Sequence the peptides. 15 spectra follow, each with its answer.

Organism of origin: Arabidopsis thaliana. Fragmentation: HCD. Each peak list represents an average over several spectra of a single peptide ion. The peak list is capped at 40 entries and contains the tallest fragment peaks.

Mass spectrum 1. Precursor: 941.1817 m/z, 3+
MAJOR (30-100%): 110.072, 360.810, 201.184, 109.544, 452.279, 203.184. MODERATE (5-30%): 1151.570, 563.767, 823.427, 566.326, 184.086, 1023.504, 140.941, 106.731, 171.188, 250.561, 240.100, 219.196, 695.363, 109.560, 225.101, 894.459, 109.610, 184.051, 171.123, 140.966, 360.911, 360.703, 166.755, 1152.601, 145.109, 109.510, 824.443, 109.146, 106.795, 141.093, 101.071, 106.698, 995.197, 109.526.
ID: [iTRAQ8plex]-FNEQAEQIHSAIINTIAEGK[iTRAQ8plex]
Certainty: 0.90
Fragment matches: [(101.071, "Imm-Q"), (110.072, "Imm-H"), (452.279, "b1"), (566.326, "b2"), (695.363, "b3"), (823.427, "b4"), (824.443, "b4 M+1"), (894.459, "b5"), (1023.504, "b6"), (1151.570, "b7")]

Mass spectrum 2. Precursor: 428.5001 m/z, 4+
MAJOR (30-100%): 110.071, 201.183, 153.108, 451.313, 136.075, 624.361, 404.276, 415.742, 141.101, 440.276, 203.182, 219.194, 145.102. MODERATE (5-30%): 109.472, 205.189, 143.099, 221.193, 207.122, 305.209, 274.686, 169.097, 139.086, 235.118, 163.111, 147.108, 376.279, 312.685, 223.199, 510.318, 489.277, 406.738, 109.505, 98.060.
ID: [iTRAQ8plex]-VYGPHFASPK[iTRAQ8plex]
Certainty: 0.90
Fragment matches: [(110.071, "Imm-H"), (136.075, "Imm-Y"), (274.686, "y2 2+"), (305.209, "tag ion"), (376.279, "a1"), (404.276, "b1"), (451.313, "y1"), (624.361, "b3")]

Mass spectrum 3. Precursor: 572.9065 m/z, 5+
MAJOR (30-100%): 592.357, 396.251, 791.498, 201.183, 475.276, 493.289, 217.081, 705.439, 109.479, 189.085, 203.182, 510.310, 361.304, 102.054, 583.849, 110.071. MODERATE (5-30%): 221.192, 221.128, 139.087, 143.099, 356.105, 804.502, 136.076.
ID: [iTRAQ8plex]-TSVLVSEEDEEATFVEPSK[iTRAQ8plex]R
Certainty: 0.90
Fragment matches: [(102.054, "Imm-E"), (189.085, "int. SE-CO"), (217.081, "int. SE"), (396.251, "y4 2+"), (475.276, "b2-H2O"), (493.289, "b2"), (510.310, "y6 2+"), (583.849, "y7 2+"), (592.357, "b3"), (705.439, "b4"), (791.498, "y4"), (804.502, "b5")]

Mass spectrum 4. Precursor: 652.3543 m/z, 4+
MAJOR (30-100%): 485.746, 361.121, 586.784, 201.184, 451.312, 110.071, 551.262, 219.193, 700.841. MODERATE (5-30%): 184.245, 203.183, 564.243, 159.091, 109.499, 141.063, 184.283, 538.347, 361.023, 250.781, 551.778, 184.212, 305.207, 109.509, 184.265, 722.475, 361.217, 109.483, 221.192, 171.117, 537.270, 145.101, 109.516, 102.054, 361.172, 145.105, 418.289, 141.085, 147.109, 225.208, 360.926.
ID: [iTRAQ8plex]-QDHGLDMALDQ[Deamidated]ELIALSK[iTRAQ8plex]
Certainty: 0.90
Fragment matches: [(102.054, "Imm-E"), (110.071, "Imm-H"), (305.207, "tag ion"), (418.289, "y5 2+"), (451.312, "y1"), (485.746, "b6 2+"), (538.347, "y2"), (551.262, "b7 2+"), (586.784, "b8 2+"), (700.841, "b10 2+"), (722.475, "y4")]

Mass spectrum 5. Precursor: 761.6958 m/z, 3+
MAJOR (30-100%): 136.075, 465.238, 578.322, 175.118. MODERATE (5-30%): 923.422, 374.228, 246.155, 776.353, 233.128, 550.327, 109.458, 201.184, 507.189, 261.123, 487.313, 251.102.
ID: [iTRAQ8plex]-C[Carbamidomethyl]LPYMDYIFGNETEAR
Certainty: 0.90
Fragment matches: [(136.075, "Imm-Y"), (175.118, "y1"), (233.128, "int. PY-CO"), (246.155, "y2"), (261.123, "int. PY"), (465.238, "b1"), (507.189, "int. PYMD"), (550.327, "a2"), (578.322, "b2"), (776.353, "y7"), (923.422, "y8")]

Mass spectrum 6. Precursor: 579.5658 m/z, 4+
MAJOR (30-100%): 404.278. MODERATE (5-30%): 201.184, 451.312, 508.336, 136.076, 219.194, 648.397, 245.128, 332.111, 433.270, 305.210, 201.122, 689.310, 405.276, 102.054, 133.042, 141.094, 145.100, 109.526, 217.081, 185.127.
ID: [iTRAQ8plex]-VPFISEDIALEC[Carbamidomethyl]EGK[iTRAQ8plex]
Certainty: 0.90
Fragment matches: [(102.054, "Imm-E"), (133.042, "Imm-C(cam)"), (185.127, "int. IA"), (201.122, "int. IS"), (217.081, "int. SE"), (245.128, "int. PF"), (305.210, "tag ion"), (332.111, "int. SED"), (404.278, "b1"), (405.276, "b1 M+1"), (451.312, "y1"), (508.336, "y2"), (648.397, "b3"), (689.310, "int. PFISED")]

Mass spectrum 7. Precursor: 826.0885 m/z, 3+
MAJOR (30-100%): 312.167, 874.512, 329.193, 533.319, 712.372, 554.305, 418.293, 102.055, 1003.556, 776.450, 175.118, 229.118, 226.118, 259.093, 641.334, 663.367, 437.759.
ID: [iTRAQ8plex]-IDELVEEAVEFADASPQPGR
Certainty: 0.90
Fragment matches: [(102.055, "Imm-E"), (175.118, "y1"), (226.118, "int. PQ"), (229.118, "int. VE"), (259.093, "int. EE"), (312.167, "y3-NH3"), (329.193, "y3"), (418.293, "b1"), (533.319, "b2"), (554.305, "y5"), (641.334, "y6"), (712.372, "y7"), (874.512, "b5"), (1003.556, "b6")]

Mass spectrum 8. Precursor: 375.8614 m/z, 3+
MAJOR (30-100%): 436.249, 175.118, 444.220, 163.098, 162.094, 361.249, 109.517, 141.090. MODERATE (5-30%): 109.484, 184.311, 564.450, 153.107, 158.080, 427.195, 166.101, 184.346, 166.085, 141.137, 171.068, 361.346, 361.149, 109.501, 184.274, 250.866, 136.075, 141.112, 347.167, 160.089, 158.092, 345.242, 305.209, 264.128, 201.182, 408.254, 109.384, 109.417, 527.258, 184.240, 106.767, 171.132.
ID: [iTRAQ8plex]-MVM[Oxidation]PGDR
Certainty: 0.95
Fragment matches: [(158.092, "y1-NH3"), (175.118, "y1"), (305.209, "tag ion"), (347.167, "y3"), (408.254, "a1"), (427.195, "y4-NH3"), (436.249, "b1"), (444.220, "y4"), (527.258, "y5-CH4SO")]

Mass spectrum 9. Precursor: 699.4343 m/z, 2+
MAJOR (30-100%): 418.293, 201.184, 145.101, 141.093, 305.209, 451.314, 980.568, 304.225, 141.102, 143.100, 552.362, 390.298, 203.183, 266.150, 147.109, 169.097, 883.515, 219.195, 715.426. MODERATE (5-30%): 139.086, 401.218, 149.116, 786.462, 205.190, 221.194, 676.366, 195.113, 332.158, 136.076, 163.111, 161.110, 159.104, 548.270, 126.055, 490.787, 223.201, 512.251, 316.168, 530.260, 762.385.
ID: [iTRAQ8plex]-IPPAYTK[iTRAQ8plex]
Certainty: 0.99
Fragment matches: [(136.076, "Imm-Y"), (266.150, "int. PPA"), (305.209, "tag ion"), (332.158, "int. PAY"), (390.298, "a1"), (418.293, "b1"), (451.314, "y1"), (490.787, "y6 2+"), (530.260, "int. PPAYT"), (552.362, "y2"), (715.426, "y3"), (786.462, "y4"), (883.515, "y5"), (980.568, "y6")]

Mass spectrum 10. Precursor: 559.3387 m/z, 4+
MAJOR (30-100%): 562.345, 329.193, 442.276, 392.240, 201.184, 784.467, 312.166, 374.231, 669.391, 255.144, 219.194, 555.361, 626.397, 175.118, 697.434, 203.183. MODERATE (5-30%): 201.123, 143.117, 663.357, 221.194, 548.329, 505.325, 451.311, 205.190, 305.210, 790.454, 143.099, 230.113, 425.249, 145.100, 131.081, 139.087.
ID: [iTRAQ8plex]-SLGLDK[iTRAQ8plex]DLSAALLGPR
Certainty: 0.99
Fragment matches: [(175.118, "y1"), (201.123, "int. LS"), (230.113, "int. SAA"), (255.144, "y2-NH3"), (305.210, "tag ion"), (312.166, "y3-NH3"), (329.193, "y3"), (392.240, "b1"), (425.249, "y4-NH3"), (442.276, "y4"), (505.325, "b2"), (548.329, "int. DK[iTRAQ8plex]"), (555.361, "y5"), (562.345, "b3"), (626.397, "y6"), (663.357, "int. DK[iTRAQ8plex]D"), (669.391, "b7 2+"), (697.434, "y7"), (784.467, "y8"), (790.454, "b5")]

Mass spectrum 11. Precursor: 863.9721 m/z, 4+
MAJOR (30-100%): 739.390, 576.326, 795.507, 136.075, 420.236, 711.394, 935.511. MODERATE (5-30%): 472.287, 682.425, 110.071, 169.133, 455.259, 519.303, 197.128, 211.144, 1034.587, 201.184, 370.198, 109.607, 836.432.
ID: [iTRAQ8plex]-DVGYPVVMGSGVAAASTYLQHHIPLIPSRI
Certainty: 0.90
Fragment matches: [(110.071, "Imm-H"), (136.075, "Imm-Y"), (169.133, "int. PV-CO"), (197.128, "int. PV"), (211.144, "int. IP"), (420.236, "b1"), (455.259, "y4-NH3"), (472.287, "y4"), (519.303, "b2"), (576.326, "b3"), (711.394, "a4"), (739.390, "b4"), (795.507, "y7"), (836.432, "b5"), (935.511, "b6"), (1034.587, "b7")]

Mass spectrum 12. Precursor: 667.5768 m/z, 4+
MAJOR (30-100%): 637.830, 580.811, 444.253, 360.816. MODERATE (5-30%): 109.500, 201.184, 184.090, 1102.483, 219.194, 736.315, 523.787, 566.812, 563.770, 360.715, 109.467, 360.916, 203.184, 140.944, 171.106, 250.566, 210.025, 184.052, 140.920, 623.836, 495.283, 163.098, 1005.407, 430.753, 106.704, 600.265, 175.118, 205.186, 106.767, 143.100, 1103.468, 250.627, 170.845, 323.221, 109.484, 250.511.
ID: [iTRAQ8plex]-C[Carbamidomethyl]RPAVTGNNPPPPGPDC[Carbamidomethyl]C[Carbamidomethyl]AVAR
Certainty: 0.90
Fragment matches: [(175.118, "y1"), (495.283, "b6 2+"), (523.787, "b7 2+"), (580.811, "b8 2+"), (600.265, "y11 2+"), (637.830, "b9 2+"), (736.315, "y6"), (1005.407, "y9"), (1102.483, "y10"), (1103.468, "y10 M+1")]

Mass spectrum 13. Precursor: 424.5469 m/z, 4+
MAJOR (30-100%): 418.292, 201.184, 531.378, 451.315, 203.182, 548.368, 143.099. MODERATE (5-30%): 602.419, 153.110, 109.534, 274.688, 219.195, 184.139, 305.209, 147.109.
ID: [iTRAQ8plex]-LLALK[iTRAQ8plex]PK[iTRAQ8plex]
Certainty: 0.99
Fragment matches: [(274.688, "y2 2+"), (305.209, "tag ion"), (418.292, "b1"), (451.315, "y1"), (531.378, "b2"), (548.368, "y2"), (602.419, "b3")]

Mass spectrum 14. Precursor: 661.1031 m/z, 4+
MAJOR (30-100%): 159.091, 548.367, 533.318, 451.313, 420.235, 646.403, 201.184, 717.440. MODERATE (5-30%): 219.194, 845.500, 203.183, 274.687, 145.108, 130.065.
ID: [iTRAQ8plex]-DLIAAGAAGC[Carbamidomethyl]FLEDQAWPK[iTRAQ8plex]
Certainty: 0.90
Fragment matches: [(159.091, "Imm-W"), (274.687, "y2 2+"), (420.235, "b1"), (451.313, "y1"), (533.318, "b2"), (548.367, "y2"), (646.403, "b3"), (717.440, "b4"), (845.500, "b6")]

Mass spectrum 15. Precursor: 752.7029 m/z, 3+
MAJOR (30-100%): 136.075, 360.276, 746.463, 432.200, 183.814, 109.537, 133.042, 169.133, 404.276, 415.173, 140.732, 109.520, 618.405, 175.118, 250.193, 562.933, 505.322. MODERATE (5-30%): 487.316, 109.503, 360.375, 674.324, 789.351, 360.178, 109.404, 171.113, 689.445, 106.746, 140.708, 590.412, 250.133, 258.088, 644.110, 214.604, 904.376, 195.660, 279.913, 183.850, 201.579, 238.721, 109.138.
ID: [iTRAQ8plex]-VTLAGYC[Carbamidomethyl]PVSDDLEPC[Carbamidomethyl]R
Certainty: 0.99
Fragment matches: [(133.042, "Imm-C(cam)"), (136.075, "Imm-Y"), (175.118, "y1"), (258.088, "int. C[Carbamidomethyl]P"), (404.276, "b1"), (415.173, "y3-NH3"), (432.200, "y3"), (487.316, "b2-H2O"), (505.322, "b2"), (590.412, "a3"), (618.405, "b3"), (674.324, "y5"), (689.445, "b4"), (746.463, "b5"), (789.351, "y6"), (904.376, "y7")]